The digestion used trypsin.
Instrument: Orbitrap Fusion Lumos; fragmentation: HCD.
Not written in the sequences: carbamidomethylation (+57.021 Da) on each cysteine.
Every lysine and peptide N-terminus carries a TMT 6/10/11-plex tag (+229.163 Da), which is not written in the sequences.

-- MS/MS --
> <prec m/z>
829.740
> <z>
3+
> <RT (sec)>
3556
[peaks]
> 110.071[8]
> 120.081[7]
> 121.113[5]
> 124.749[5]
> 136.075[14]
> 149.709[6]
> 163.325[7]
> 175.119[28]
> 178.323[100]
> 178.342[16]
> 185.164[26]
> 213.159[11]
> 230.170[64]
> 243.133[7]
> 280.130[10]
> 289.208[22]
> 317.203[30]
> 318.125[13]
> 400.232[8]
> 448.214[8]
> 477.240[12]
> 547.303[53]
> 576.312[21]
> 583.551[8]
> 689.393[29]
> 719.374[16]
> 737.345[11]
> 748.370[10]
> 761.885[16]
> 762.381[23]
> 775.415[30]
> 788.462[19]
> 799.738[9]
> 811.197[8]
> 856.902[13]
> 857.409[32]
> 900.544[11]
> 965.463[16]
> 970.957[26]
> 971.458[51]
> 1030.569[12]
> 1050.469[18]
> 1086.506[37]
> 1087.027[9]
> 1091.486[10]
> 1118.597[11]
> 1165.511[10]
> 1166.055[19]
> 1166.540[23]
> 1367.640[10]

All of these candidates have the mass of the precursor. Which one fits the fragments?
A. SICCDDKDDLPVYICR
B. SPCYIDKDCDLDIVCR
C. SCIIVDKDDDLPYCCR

It's B: SPCYIDKDCDLDIVCR. Number of matched b and y ions: 2 for A, 12 for B and 3 for C.

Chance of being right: 99%
Ions assigned: 136.075: Y immonium; 175.119: y_1+; 230.170: intact tag; 289.208: a_1+; 317.203: b_1+; 318.125: y_2-NH3+; 547.303: y_4+; 719.374: b_8++; 737.345: b_4+; 761.885: y_10++; 762.381: y_10++ isotope; 775.415: y_6+; 856.902: b_10++; 965.463: b_6+; 970.957: b_12++; 971.458: b_12++ isotope; 1050.469: y_8+; 1165.511: y_9+